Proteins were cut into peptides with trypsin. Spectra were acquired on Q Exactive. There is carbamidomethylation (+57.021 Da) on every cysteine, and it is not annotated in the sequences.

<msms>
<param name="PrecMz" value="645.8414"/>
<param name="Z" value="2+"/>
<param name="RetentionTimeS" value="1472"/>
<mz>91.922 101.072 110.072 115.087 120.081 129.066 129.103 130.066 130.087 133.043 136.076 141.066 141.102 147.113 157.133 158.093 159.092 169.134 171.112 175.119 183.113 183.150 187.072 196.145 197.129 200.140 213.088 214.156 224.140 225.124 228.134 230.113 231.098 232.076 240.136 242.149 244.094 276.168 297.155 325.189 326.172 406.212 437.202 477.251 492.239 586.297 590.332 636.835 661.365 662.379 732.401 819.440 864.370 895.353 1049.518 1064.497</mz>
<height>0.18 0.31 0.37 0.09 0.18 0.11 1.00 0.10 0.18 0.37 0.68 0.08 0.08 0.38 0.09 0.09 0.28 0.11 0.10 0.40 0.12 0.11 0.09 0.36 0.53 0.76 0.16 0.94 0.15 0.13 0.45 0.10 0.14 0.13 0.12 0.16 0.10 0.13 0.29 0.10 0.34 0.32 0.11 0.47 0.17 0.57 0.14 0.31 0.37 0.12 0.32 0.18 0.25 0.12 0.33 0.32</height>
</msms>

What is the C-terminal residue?
The residue is lysine (K).

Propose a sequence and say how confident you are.
QLTESAAIACVK - 99%

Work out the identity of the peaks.
101.07 [a1] | 129.10 [y1-H2O] | 130.09 [y1-NH3] | 133.04 [immonium C(cam)] | 147.11 [y1] | 214.16 [a2] | 224.14 [b2-H2O] | 225.12 [b2-NH3] | 230.11 [internal SAA] | 242.15 [b2] | 325.19 [b3-H2O] | 326.17 [b3-NH3] | 406.21 [y3] | 477.25 [y4] | 590.33 [y5] | 636.84 [prec-H2O++] | 661.37 [y6] | 732.40 [y7] | 819.44 [y8] | 1049.52 [y10]

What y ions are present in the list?
y1, y3, y4, y5, y6, y7, y8 and y10.

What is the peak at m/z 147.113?
m/z 147.113 is y1: the last residue (K), charge 1+.